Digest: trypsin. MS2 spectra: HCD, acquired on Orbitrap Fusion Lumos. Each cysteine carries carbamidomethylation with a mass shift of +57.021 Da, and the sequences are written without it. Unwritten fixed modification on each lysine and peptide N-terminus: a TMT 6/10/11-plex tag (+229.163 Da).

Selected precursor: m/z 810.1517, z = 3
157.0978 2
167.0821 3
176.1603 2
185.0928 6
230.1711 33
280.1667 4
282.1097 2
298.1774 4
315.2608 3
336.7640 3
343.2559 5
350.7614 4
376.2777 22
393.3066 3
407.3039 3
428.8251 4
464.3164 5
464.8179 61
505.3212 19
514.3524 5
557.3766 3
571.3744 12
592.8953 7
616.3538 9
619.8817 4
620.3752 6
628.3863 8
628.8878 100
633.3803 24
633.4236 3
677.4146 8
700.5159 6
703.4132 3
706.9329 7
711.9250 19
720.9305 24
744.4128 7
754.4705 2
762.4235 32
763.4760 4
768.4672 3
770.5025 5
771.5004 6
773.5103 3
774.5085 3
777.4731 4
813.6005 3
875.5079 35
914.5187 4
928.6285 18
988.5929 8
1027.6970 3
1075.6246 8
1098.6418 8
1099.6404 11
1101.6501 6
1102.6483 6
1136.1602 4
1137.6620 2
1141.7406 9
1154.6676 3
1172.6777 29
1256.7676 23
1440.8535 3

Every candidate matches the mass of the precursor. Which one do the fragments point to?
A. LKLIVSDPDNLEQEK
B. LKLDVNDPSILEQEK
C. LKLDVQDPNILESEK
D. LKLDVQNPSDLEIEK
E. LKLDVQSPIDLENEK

B
Totals of matched b and y ions: 11 for A, 25 for B, 11 for C, 11 for D and 11 for E.

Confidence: confident, 99%
Peak annotations:
157.0978 PS-CO internal
167.0821 PS-H2O internal
185.0928 PS internal
230.1711 tag ion
280.1667 PSI-H2O internal
298.1774 PSI internal
315.2608 a1
343.2559 b1
350.7614 b2²⁺
376.2777 y1
407.3039 b3²⁺
464.8179 b4²⁺
505.3212 y2
514.3524 b5²⁺
571.3744 b6²⁺
616.3538 y3-NH3
619.8817 b7-H2O²⁺
620.3752 b7-NH3²⁺
628.8878 b7²⁺
633.3803 y3
677.4146 b8²⁺
700.5159 b2
711.9250 b9-H2O²⁺
720.9305 b9²⁺
744.4128 y4-H2O
762.4235 y4
768.4672 b10-H2O²⁺
777.4731 b10²⁺
813.6005 b3
875.5079 y5
928.6285 b4
988.5929 y6
1027.6970 b5
1075.6246 y7
1141.7406 b6
1154.6676 y8-H2O
1172.6777 y8
1256.7676 b7
1440.8535 b9